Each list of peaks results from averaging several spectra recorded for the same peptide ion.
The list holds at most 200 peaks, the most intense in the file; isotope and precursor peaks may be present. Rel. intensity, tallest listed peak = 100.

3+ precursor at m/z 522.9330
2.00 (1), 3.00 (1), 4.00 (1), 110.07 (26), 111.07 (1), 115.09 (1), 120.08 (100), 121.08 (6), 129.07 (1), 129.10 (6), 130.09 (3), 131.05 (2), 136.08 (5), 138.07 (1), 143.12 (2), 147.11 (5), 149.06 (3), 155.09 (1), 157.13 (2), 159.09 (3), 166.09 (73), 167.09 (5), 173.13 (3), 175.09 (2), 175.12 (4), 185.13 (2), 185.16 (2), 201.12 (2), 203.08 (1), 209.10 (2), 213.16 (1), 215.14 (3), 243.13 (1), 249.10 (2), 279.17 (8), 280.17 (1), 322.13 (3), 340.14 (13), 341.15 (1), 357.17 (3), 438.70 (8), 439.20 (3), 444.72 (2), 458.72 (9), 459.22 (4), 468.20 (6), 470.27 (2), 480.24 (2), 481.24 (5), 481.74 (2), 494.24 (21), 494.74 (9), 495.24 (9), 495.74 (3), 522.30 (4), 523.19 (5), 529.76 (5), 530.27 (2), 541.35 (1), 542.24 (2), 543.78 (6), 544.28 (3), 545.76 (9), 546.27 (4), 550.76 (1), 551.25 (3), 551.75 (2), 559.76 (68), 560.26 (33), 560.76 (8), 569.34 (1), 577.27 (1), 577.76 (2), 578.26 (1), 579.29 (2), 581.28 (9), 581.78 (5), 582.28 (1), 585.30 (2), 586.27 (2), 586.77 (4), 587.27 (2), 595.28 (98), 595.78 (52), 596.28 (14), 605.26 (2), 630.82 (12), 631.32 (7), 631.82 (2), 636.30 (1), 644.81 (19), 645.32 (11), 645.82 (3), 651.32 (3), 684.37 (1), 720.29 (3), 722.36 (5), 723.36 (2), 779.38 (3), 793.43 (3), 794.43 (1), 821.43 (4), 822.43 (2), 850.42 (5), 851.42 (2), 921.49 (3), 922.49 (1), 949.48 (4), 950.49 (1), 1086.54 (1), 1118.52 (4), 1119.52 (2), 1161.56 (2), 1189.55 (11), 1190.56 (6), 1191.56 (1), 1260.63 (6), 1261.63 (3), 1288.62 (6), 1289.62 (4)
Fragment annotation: 166.09 (y1 +F) | 279.17 (y2 +I) | 203.08 (b2 +MA) | 340.14 (b3 +H) | 468.20 (b4 +Q) | 605.26 (b5 +H) | 720.29 (b6 +D) | 438.70 (b7++ +R) | 1118.52 (b9 +LE) | 559.76 (b9++) | 1189.55 (b10 +A) | 595.28 (b10++) | 1288.62 (b11 +V) | 644.81 (b11++) | 322.13 (b3-H2O) | 550.76 (b9-H2O++) | 551.25 (b9-NH3++) | 586.27 (b10-H2O++) | 586.77 (b10-NH3++) | 636.30 (b11-NH3++) | 175.09 (a2) | 577.27 (a5) | 1161.56 (a10) | 1260.63 (a11) | 185.16 (VI-CO internal) | 209.10 (AH internal) | 213.16 (VI internal) | 215.14 (LE-CO internal) | 243.13 (LE internal) | 470.27 (RLEA internal) | 110.07 (immonium H) | 120.08 (immonium F) | 111.07 (immonium H isotope) | 121.08 (immonium F isotope) | 167.09 (y1 isotope) | 280.17 (y2 isotope) | 341.15 (b3 isotope) | 439.20 (b7++ isotope) | 551.75 (b9-NH3++ isotope) | 560.26 (b9++ isotope) | 560.76 (b9++ 2nd isotope) | 587.27 (b10-NH3++ isotope) | 595.78 (b10++ isotope) | 596.28 (b10++ 2nd isotope) | 645.32 (b11++ isotope) | 645.82 (b11++ 2nd isotope) | 1119.52 (b9 isotope) | 1190.56 (b10 isotope) | 1191.56 (b10 2nd isotope) | 1261.63 (a11 isotope) | 1289.62 (b11 isotope)
Rank 1: MAHQHDRLEAVIF 0.99
Backbone bonds with an ion: 10 of 12 | Organism: Escherichia coli

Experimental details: The sample was taken from Escherichia coli. The experiment used HCD for fragmentation.